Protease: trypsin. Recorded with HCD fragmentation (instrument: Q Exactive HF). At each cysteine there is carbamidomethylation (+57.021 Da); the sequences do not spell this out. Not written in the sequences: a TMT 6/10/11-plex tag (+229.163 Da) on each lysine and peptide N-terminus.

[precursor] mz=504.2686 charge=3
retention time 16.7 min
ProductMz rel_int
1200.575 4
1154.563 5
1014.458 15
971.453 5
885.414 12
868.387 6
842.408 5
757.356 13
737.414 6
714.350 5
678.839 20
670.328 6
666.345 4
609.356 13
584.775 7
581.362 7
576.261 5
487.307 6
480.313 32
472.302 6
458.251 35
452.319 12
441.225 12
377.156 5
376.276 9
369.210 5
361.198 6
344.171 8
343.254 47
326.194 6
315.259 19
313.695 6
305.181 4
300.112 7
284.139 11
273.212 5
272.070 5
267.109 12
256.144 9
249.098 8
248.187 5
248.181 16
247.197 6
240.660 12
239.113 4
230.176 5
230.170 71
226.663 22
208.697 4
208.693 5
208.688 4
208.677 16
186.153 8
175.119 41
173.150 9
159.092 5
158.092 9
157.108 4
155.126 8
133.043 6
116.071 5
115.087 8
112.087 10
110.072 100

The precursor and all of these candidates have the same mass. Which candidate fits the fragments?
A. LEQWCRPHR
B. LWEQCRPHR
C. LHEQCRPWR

C fits best. b and y ions matched in the spectrum: 4 for A, 3 for B and 11 for C.

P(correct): 99%
Ions assigned: 110.07: immonium H, 230.17: intact tag, 343.25: b1, 175.12: y1, 458.25: y3, 480.31: b2, 315.26: a1, 1014.46: y7-NH3, 757.36: y5-NH3, 609.36: b3, 240.66: b2++, 441.23: y3-NH3, 267.11: int(HE), 885.41: y6-NH3, 452.32: a2, 284.14: int(PW), 112.09: immonium R-NH3, 256.14: int(PW-CO), 158.09: y1-NH3, 344.17: y2-NH3, 249.10: int(HE-H2O), 584.78: y8++, 581.36: a3, 361.20: y2, 133.04: immonium C(cam), 737.41: b4, 576.26: y8-NH3++, 369.21: b4++, 159.09: immonium W, 239.11: int(HE-CO), 157.11: y1-H2O, 305.18: b3++